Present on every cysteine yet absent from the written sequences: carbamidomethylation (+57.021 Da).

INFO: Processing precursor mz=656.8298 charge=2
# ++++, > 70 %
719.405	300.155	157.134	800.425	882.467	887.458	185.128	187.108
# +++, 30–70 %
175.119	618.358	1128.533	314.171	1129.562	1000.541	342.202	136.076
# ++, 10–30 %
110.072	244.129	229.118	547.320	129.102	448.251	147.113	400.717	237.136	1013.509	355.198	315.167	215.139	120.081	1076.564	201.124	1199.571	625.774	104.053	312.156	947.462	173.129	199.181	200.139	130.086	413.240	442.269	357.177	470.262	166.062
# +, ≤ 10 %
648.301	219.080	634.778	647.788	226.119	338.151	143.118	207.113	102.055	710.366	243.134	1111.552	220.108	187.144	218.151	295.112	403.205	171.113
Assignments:
mz,ion
175.119,y1
547.320,y5
618.358,y6
719.405,y7
882.467,y8
1013.509,y9
1128.533,y10
1199.571,y11
185.128,b2
300.155,b3
157.134,a2
173.129,internal-LS-28
201.124,internal-LS
295.112,internal-MY
104.053,M immonium
136.076,Y immonium
Putative peptide: LADMYTALSATR [99%]
Modified residues: none
Chemical formula: C56H93N15O19S
Mass error: -3.2 ppm
Share of listed intensity explained: 44%
Cleavages seen: 8 of 11
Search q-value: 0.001
Protein: Isovaleryl-CoA dehydrogenase, mitochondrial (LMG27198_08770, A0A9W6GS39)
Observed mass: 1311.645 Da

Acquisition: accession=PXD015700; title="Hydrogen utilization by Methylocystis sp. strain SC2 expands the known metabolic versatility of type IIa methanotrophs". Derived from Methylocystis hydrogenophila. Conditions of this sample: strain: SC2; material: cells. The digestion used trypsin. Instrument = Q Exactive.